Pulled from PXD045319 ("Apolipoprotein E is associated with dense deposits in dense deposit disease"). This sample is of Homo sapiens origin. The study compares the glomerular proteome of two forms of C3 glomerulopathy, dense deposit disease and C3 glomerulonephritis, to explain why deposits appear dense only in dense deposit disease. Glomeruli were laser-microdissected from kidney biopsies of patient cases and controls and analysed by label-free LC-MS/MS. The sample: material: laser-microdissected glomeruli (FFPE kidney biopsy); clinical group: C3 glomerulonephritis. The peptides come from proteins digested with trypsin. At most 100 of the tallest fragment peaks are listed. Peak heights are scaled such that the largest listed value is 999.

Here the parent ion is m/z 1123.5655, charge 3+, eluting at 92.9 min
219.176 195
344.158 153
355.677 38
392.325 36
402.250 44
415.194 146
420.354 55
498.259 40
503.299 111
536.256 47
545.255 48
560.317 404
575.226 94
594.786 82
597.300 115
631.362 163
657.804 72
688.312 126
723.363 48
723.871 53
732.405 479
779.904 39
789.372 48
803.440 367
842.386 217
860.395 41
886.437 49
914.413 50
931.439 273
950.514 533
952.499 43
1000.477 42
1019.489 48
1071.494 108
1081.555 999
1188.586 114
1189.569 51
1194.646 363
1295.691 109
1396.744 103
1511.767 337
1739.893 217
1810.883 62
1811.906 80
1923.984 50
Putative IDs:
1. [Carbamidomethyl]-GTQAC[Carbamidomethyl]ITAASAVSGIIADLDTTIMFATAGTLNR (55%)
Precursor neutral mass: 3367.675 Da
Annotation: y(3) 402.25; y(4) 503.30; y(5) 560.32; y(6) 631.36; y(7) 732.41; y(8) 803.44; y(9) 950.51; y(10) 1081.56; y(11) 1194.65; y(12) 1295.69; y(13) 1396.74; y(14) 1511.77; y(16) 1739.89; y(17) 1810.88; y(18) 1923.98; b(3) 344.16; b(4) 415.19; b(5) 575.23; b(6) 688.31; b(7) 789.37; b(8) 860.40; b(9) 931.44; b(12) 1188.59; b(8)-H2O 842.39; b(9)-NH3 914.41; b(10)-H2O 1000.48; b(11)-H2O 1071.49